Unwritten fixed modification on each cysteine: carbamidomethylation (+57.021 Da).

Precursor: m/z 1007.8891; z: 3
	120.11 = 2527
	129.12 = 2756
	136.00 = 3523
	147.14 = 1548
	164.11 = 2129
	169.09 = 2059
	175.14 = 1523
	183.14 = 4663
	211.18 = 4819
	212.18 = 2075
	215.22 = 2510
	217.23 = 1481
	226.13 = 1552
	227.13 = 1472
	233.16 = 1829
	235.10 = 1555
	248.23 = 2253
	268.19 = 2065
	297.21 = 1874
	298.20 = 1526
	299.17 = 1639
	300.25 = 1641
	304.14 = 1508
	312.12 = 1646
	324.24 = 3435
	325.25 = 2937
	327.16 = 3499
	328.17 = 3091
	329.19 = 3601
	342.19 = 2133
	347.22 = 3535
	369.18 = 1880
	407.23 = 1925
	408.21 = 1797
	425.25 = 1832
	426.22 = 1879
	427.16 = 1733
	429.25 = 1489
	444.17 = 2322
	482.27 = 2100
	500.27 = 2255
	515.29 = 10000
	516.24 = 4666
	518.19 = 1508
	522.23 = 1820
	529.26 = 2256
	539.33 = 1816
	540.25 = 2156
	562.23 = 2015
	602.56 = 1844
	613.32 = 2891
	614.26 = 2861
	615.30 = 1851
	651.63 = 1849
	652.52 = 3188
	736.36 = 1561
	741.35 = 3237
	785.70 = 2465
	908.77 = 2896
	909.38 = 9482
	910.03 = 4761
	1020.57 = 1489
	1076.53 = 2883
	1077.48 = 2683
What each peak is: y1 at 147.14, y2 at 248.23, y3 at 347.22, y5 at 515.29, y10 at 1076.53, b2 at 233.16, b4 at 444.17, y1-18 at 129.12, b5-17 at 540.25, a5 at 529.26, y3-18 or b3-18 at 329.19, b4-18 or y8(2+) at 426.22, b17(2+) or y17(2+) at 909.38, imm F at 120.11, y5 isotope at 516.24
Sequence: MTNPLLTSFSLPPFSAIKPEHVVPAVTK
Match confidence: highly likely, 90%
Alternatives: none
Modified residues: none | Chemical formula: C141H225N33O38S | Precursor mass error: +1.5 ppm | Matched intensity: 32% | Backbone bonds with an ion: 7 of 27 | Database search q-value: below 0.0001 | Precursor neutral mass: 3020.645 Da | Stretches of unproven order: M1-T2, N3-P4, L5-K18, P19-V23, P24-A25

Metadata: The sample was obtained from Salmonella phage SPN3US. The sample: material: cells; medium: M9CA medium with glucose. Digestion was done with trypsin. These spectra were measured on Orbitrap Fusion Lumos. Low-resolution MS/MS; allow 0.5 m/z on fragment masses.